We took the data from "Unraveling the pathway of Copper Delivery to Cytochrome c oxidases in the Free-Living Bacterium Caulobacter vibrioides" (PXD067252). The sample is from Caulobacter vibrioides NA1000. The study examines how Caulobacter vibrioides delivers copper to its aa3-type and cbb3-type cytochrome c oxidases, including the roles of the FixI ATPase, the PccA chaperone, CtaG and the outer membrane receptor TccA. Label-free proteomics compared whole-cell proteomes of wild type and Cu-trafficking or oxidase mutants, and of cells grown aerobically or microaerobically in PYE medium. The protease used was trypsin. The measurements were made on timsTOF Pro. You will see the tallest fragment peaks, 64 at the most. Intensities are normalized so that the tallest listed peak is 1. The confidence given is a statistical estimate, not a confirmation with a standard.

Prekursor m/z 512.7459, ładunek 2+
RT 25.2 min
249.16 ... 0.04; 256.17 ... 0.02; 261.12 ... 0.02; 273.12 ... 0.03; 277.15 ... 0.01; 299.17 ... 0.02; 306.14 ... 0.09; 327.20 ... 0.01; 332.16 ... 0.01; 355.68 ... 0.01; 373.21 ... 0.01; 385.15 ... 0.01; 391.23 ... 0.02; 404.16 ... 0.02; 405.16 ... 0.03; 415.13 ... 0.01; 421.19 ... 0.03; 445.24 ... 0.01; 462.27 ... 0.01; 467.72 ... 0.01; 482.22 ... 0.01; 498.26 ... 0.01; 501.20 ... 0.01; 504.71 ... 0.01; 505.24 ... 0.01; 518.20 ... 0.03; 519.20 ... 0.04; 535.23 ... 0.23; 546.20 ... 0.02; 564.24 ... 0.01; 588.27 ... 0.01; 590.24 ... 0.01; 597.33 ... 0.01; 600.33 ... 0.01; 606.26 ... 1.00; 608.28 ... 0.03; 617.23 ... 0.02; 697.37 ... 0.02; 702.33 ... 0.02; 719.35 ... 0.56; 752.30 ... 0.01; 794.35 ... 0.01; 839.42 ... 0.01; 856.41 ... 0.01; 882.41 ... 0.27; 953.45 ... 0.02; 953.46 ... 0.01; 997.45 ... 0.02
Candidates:
1. AAYLANMDR (0.99)
Formula: C43H69N13O14S
Calculated monoisotopic mass: 1023.4808 Da
Precursor mass error: -3.4 ppm
Matched intensity: 80%
Bonds covered: 6 of 8
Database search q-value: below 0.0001
Species: Caulobacter vibrioides
Observed mass: 1023.477 Da
Stretches of unproven order: M7-R9
Fragment ions:
y2-NH3	273.12
int(LAN)	299.17
b3	306.14
y3-NH3	404.16
y3	421.19
y4-NH3	518.20
y4	535.23
y5	606.26
y6-NH3	702.33
y6	719.35
y7	882.41
y8	953.45